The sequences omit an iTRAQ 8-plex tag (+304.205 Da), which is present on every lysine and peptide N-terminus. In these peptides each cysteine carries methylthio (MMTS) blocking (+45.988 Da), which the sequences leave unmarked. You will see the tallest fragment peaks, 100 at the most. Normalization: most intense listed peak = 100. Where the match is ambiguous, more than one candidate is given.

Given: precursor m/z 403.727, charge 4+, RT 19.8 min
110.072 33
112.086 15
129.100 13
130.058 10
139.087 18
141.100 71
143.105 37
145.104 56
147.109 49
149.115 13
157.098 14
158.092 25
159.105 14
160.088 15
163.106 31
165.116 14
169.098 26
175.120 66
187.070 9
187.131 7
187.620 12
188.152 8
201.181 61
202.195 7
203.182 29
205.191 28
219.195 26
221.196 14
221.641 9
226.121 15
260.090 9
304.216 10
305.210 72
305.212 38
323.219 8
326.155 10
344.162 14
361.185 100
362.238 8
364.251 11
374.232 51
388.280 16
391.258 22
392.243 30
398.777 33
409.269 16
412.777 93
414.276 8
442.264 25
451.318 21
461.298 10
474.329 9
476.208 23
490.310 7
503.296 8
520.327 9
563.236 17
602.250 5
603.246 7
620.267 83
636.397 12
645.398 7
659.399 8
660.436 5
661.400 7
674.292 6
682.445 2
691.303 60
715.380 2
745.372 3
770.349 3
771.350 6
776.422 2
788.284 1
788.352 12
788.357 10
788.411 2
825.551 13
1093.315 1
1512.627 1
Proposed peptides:
* SKPAGSDGER (confidence 0.99)
Chemical formula: C53[13C]14H114N20[15N]2O23
Calculated mass: 1610.8838 Da
Backbone bonds with an ion: 8 of 9
Source protein: Heterogeneous nuclear ribonucleoprotein U-like protein 2 (HNRNPUL2, Q1KMD3)
Taxon: Homo sapiens
Observed mass: 1610.879 Da
Stretches of unproven order: G8-E9
Peak annotations: 175.120 [y1]; 361.185 [y3]; 476.208 [y4]; 563.236 [y5]; 620.267 [y6]; 691.303 [y7]; 788.352 [y8]; 392.243 [b1]; 412.777 [b2^2+]; 461.298 [b3^2+]; 158.092 [y1-NH3]; 344.162 [y3-NH3]; 602.250 [y6-H2O]; 603.246 [y6-NH3]; 770.349 [y8-H2O]; 364.251 [a1]; 260.090 [internal GSD]; 112.086 [imm(R-NH3)]; 305.212 [cleaved tag]

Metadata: Taxonomy: Homo sapiens. The proteins underwent trypsin digestion. Instrument of acquisition: TripleTOF 5600.